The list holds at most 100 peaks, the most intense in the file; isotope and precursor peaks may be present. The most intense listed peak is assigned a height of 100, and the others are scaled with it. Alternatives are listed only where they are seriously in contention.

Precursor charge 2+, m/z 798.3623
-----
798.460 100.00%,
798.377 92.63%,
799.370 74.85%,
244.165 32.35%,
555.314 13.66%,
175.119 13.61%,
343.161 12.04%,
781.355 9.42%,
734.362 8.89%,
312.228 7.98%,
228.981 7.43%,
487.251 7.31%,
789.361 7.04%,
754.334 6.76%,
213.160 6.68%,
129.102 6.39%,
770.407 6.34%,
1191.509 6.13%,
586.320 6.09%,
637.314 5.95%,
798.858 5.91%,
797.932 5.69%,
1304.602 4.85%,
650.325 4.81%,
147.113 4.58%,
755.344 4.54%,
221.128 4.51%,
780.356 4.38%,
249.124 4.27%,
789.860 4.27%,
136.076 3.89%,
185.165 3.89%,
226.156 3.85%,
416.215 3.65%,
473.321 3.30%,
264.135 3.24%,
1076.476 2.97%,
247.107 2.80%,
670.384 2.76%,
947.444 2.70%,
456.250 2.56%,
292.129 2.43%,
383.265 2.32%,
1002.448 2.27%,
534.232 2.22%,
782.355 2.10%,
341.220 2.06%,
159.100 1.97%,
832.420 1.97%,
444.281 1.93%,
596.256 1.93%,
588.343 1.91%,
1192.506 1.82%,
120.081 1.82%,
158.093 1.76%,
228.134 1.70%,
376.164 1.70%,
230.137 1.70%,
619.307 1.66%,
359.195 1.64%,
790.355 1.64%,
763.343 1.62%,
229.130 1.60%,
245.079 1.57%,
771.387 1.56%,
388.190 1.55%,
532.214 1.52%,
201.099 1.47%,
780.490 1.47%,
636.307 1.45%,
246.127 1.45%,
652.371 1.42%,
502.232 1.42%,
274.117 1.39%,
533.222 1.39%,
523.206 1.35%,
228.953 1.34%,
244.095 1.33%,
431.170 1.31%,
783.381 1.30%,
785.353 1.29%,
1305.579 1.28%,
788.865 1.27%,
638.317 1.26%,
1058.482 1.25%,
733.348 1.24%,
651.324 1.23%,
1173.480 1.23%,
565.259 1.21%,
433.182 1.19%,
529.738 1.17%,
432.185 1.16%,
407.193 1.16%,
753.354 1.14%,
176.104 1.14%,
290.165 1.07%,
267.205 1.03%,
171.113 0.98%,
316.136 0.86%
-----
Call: QYLDEDEDDLRGK [0.99]
Mods: none | Formula: C66H102N18O28 | Monoisotopic mass: 1594.7111 Da | Error: -0.7 ppm | Cleavages seen: 8 of 12 | Residues whose order the peaks leave open: Q1-Y2, E7-D8, L10-G12
Peaks accounted for:
mz,ion
129.102,y_1-H2O
136.076,Y immonium
147.113,y_1
264.135,a_2
274.117,b_2-H2O
292.129,b_2
388.190,b_3-NH3
473.321,y_4
502.232,b_4-H2O
529.738,y_9-H2O²⁺
588.343,y_5
596.256,y_10²⁺
789.361,precursor-H2O²⁺
789.860,precursor-H2O²⁺ isotope
790.355,precursor-H2O²⁺ 2nd isotope
832.420,y_7
947.444,y_8
1058.482,y_9-H2O
1076.476,y_9
1173.480,y_10-H2O
1191.509,y_10
1192.506,y_10 isotope
1304.602,y_11

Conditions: The sample: organism: Metallosphaera javensis; material: whole cells; treatment: none (host monoculture). Digestion enzyme: trypsin. Instrument: Orbitrap Exploris 480 (fragmentation by HCD).